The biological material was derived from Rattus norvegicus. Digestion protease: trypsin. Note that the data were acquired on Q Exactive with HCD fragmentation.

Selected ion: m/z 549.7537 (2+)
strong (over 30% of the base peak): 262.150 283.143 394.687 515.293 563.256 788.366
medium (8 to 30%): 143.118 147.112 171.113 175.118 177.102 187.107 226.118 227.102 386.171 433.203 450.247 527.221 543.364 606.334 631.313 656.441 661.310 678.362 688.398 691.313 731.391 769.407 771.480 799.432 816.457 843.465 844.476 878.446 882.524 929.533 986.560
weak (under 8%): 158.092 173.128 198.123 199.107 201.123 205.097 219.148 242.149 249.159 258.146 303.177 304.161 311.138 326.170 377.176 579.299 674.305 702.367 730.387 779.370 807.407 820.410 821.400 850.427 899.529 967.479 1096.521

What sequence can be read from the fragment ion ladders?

Precursor: m/z 549.7537; charge: 2+; neutral mass: 1097.493 Da.

Reading the y ions from the C-terminus, with water plus a proton (19.018) as the start:
y1 175.118: +156.100 = R
y2 262.150: +87.032 = S
y3 377.176: +115.026 = D
y4 563.256: +186.080 = W
y5 691.313: +128.057 = Q
y6 788.366: +97.053 = P
From the final y ion to the full peptide (MH+): 310.13 = possibly F + Y (order not shown)

So far the sequence reads (310.13 Da)PQWDSR, with masses in place of the unread parts.

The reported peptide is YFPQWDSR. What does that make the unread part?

310.13 = YF (calculated 310.132)
Peptide mass: 1097.493 Da (calculated).

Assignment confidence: 99%
Annotation:
158.09	y1-17
175.12	y1
262.15	y2
283.14	a2
311.14	b2
377.18	y3
386.17	y6-17^2+
394.69	y6^2+
527.22	internal PQWD
563.26	y4
691.31	y5
788.37	y6
Probably mixed in: ISQDLALIAR/2 at m/z 550.33, with b2 201.12, y5 543.36, y6 656.44, y8 899.53, y9 986.56